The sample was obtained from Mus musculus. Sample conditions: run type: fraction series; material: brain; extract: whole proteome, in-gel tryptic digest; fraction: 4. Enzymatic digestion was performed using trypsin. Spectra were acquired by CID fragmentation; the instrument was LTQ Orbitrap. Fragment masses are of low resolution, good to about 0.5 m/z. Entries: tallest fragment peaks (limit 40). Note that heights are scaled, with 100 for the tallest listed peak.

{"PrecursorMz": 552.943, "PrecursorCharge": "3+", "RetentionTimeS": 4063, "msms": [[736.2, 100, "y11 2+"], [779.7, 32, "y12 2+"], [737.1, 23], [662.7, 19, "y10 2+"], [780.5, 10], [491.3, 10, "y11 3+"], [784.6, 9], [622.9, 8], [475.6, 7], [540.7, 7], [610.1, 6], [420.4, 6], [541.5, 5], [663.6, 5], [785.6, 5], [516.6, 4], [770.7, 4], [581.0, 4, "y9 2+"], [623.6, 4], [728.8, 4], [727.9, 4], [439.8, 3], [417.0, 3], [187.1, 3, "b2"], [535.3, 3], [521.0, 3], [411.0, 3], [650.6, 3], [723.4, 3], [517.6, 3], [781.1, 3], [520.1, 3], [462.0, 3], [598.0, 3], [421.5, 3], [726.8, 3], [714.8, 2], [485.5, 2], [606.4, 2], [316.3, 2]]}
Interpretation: VSFYQLSHFLQC[Carbamidomethyl]K (prob. 0.75)
Observed mass: 1655.807 Da